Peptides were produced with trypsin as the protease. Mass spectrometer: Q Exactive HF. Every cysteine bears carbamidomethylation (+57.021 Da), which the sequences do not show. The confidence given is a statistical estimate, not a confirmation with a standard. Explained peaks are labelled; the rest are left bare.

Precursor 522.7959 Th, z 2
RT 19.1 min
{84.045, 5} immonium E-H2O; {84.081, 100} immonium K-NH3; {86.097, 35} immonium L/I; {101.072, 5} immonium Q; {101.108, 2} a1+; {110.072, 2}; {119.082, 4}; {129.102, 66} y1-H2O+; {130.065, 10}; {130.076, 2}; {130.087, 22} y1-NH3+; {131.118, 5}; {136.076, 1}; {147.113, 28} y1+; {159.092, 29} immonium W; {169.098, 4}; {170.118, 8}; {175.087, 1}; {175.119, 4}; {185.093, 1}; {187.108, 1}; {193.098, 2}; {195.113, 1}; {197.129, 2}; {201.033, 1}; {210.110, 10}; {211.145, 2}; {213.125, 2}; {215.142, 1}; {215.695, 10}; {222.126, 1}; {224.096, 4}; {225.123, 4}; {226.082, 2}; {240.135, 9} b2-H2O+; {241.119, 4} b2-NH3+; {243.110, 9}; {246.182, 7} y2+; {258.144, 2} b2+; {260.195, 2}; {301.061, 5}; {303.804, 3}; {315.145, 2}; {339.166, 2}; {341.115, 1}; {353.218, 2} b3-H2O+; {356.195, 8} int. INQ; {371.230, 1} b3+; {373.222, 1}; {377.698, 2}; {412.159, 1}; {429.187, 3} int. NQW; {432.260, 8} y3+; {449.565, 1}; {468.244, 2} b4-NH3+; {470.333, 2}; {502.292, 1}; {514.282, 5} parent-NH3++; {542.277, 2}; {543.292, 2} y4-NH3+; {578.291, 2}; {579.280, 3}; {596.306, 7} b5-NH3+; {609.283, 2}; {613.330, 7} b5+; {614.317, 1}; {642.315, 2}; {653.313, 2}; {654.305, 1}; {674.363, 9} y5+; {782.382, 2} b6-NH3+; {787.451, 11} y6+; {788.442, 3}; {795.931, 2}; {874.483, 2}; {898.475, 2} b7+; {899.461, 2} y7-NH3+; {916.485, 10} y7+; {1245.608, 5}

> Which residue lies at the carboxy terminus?
It is lysine (K).

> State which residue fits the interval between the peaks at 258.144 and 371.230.
Observed difference: 113.086. Matching residue: leucine or isoleucine (L/I). Residue mass: 113.084.

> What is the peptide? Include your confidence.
{"KEINQWVK": "99%"}

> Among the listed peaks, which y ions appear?
y1, y2, y3, y5, y6 and y7.